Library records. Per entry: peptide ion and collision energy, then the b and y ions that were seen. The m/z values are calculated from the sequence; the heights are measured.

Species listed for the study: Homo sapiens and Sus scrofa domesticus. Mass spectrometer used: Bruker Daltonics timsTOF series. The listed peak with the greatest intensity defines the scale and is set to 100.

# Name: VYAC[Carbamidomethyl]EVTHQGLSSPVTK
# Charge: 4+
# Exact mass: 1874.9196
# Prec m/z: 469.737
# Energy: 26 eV
"mass/charge","I %","Ion"
"347.229","38","y(3)"
"444.282","86","y(4)"
"494.207","31","b(4)"
"527.288","57","y(10)++"
"531.314","50","y(5)"
"618.346","80","y(6)"
"623.249","37","b(5)"
"627.346","100","y(12)++"
"673.314","55","b(12)++"
"731.430","39","y(7)"
"788.451","50","y(8)"
"916.510","59","y(9)"

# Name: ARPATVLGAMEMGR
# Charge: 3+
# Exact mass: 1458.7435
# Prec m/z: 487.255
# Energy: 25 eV
"mass/charge","I %","Ion"
"312.136","64","y(5)++"
"355.221","69","b(7)++"
"363.181","43","y(3)"
"492.223","44","y(4)"
"497.283","34","b(5)"
"549.292","69","b(11)++"
"596.352","100","b(6)"
"623.264","94","y(5)"
"694.301","33","y(6)"
"709.436","38","b(7)"
"751.323","93","y(7)"
"766.457","7","b(8)"
"837.494","49","b(9)"
"864.407","49","y(8)"

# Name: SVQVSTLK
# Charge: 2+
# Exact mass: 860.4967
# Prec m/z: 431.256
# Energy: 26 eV
"mass/charge","I %","Ion"
"315.166","43","b(3)"
"361.245","33","y(3)"
"448.277","28","y(4)"
"547.345","51","y(5)"
"675.404","100","y(6)"

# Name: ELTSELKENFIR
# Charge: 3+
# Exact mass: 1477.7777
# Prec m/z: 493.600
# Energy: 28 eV
"mass/charge","I %","Ion"
"243.134","37","b(2)"
"288.203","29","y(2)"
"403.730","43","y(6)++"
"431.214","27","b(4)"
"435.271","22","y(3)"
"460.272","32","y(7)++"
"524.793","36","y(8)++"
"549.314","29","y(4)"
"568.309","100","y(9)++"
"618.833","43","y(10)++"
"675.375","38","y(11)++"
"678.357","34","y(5)"
"806.452","39","y(6)"
"919.536","43","y(7)"
"1048.579","29","y(8)"

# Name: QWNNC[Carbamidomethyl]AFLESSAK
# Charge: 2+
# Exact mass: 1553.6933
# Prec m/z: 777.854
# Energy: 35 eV
"mass/charge","I %","Ion"
"315.145","75","b(2)"
"392.214","33","y(4)"
"521.257","52","y(5)"
"543.231","100","b(4)"
"634.341","73","y(6)"
"703.262","61","b(5)"
"781.409","56","y(7)"
"852.446","45","y(8)"
"1012.477","43","y(9)"
"1240.563","59","y(11)"

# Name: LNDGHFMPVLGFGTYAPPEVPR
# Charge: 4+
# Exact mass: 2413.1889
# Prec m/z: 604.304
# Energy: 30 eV
"mass/charge","I %","Ion"
"299.171","75","y(5)++"
"347.698","100","y(6)++"
"500.283","83","y(4)"
"506.239","99","b(9)++"
"591.292","52","b(11)++"
"597.336","59","y(5)"
"684.310","50","b(6)"
"693.337","28","b(13)++"
"694.388","81","y(6)"
"765.425","56","y(7)"
"815.350","10","b(7)"
"1011.472","55","b(9)"
"1124.556","34","b(10)"
"1181.577","46","b(11)"

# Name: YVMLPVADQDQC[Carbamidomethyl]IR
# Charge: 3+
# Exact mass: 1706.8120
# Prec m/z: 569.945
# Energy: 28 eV
"mass/charge","I %","Ion"
"263.139","81","b(2)"
"288.650","99","y(4)++"
"394.180","60","b(3)"
"410.193","64","y(6)++"
"448.234","80","y(3)"
"507.264","80","b(4)"
"576.292","100","y(4)"
"601.285","81","y(10)++"
"604.316","21","b(5)"
"691.319","68","y(5)"
"703.385","48","b(6)"
"774.422","49","b(7)"
"819.378","55","y(6)"
"934.405","65","y(7)"
"1005.442","75","y(8)"
"1104.510","50","y(9)"
"1201.563","22","y(10)"

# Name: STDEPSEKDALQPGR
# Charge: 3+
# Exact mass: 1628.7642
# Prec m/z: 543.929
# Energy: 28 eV
"mass/charge","I %","Ion"
"329.193","76","y(3)"
"378.704","98","y(7)++"
"433.157","9","b(4)"
"457.252","57","y(4)"
"550.788","62","y(10)++"
"570.336","57","y(5)"
"599.315","100","y(11)++"
"641.373","24","y(6)"
"651.296","41","b(12)++"
"721.350","34","y(13)++"
"728.334","31","b(14)++"
"746.284","40","b(7)"
"756.400","50","y(7)"
"771.873","31","y(14)++"
"1013.537","40","y(9)"

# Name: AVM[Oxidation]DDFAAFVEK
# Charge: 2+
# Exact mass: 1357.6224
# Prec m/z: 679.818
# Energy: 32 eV
"mass/charge","I %","Ion"
"276.155","15","y(2)"
"318.148","35","b(3)"
"375.224","20","y(3)"
"433.175","22","b(4)"
"522.292","100","y(4)"
"548.202","22","b(5)"
"593.329","39","y(5)"
"664.366","81","y(6)"
"695.271","27","b(6)"
"766.308","60","b(7)"
"811.435","85","y(7)"
"837.345","32","b(8)"
"926.462","31","y(8)"
"1041.489","41","y(9)"
"1188.524","33","y(10)"

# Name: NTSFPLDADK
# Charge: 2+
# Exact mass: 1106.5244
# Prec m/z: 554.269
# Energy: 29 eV
"mass/charge","I %","Ion"
"303.130","34","b(3)"
"448.204","51","y(4)"
"450.198","23","b(4)"
"561.288","30","y(5)"
"658.341","100","y(6)"
"805.409","24","y(7)"
"892.441","30","y(8)"
"993.489","34","y(9)"

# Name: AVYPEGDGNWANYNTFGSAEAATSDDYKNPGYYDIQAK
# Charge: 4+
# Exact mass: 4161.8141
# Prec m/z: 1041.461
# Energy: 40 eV
"mass/charge","I %","Ion"
"334.176","71","b(3)"
"459.293","28","y(4)"
"560.271","85","b(5)"
"617.293","81","b(6)"
"732.320","39","b(7)"
"789.341","25","b(8)"
"888.907","97","y(15)++"
"903.384","40","b(9)"
"974.950","89","y(17)++"
"1010.468","100","y(18)++"
"1054.520","50","y(9)"
"1074.990","24","y(19)++"
"1089.464","27","b(10)"
"1110.508","91","y(20)++"
"1168.563","9","y(10)"
"1182.535","11","y(22)++"
"1256.069","39","y(23)++"
"1274.544","39","b(12)"
"1306.593","38","y(24)++"
"1363.615","54","y(25)++"

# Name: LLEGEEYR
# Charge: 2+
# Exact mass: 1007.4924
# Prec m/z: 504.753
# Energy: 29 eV
"mass/charge","I %","Ion"
"227.175","20","b(2)"
"338.182","31","y(2)"
"467.225","28","y(3)"
"596.267","16","y(4)"
"653.289","21","y(5)"
"782.332","100","y(6)"
"895.416","19","y(7)"